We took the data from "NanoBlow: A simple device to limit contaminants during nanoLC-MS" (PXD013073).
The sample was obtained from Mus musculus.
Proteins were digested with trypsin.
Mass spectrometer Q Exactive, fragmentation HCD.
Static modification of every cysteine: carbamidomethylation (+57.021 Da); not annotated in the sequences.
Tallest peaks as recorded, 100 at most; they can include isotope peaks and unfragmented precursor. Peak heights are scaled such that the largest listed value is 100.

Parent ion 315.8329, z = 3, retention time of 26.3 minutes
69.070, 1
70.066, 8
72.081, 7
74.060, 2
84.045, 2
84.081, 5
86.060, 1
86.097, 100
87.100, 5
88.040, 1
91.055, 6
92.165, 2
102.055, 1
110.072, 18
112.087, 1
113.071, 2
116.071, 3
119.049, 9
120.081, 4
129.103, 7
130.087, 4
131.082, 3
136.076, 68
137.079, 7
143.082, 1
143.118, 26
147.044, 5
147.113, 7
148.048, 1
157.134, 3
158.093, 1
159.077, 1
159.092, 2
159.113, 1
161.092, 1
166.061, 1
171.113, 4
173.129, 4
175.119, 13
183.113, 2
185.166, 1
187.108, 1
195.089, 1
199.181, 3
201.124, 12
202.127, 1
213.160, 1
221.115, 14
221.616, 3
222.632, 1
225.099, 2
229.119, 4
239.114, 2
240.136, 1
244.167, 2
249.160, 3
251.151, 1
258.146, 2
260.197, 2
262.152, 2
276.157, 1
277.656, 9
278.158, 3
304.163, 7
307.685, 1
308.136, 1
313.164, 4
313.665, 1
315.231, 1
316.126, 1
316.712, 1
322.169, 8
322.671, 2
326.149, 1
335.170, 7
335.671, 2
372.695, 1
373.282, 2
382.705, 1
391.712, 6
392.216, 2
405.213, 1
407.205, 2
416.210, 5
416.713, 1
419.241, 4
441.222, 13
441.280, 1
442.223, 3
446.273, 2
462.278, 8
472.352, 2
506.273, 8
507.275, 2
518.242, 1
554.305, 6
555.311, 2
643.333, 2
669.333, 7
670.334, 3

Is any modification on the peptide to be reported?
No, there is none to report.

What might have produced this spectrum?
YLDIHER - secure, 99%

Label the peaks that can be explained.
86.10 is imm(L/I) | 136.08 is imm(Y) | 110.07 is imm(H) | 221.12 is y3++ | 441.22 is y3 | 175.12 is y1 | 201.12 is int. LD-CO | 277.66 is y4++ | 335.17 is y5++ | 669.33 is y5 | 137.08 is imm(Y) 13C | 304.16 is y2 | 391.71 is y6++ | 554.31 is y4 | 87.10 is imm(L/I) 13C | 229.12 is int. LD | 221.62 is y3++ 13C | 278.16 is y4++ 13C | 442.22 is y3 13C | 670.33 is y5 13C | 249.16 is a2 | 392.22 is y6++ 13C | 555.31 is y4 13C | 335.67 is y5++ 13C | 84.05 is imm(E-H2O) | 88.04 is imm(D) | 251.15 is int. IH | 382.71 is y6-H2O++ | 112.09 is imm(R-NH3) | 158.09 is y1-NH3 | 102.06 is imm(E) | 202.13 is int. LD-CO 13C

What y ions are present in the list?
y1, y2, y3, y4, y5 and y6.

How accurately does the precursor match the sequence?
Calculation gives m/z 315.8311, hence an error of +5.6 ppm.

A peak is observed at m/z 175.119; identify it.
Ion y1 is the peak at m/z 175.119: the last residue (R), charge 1+.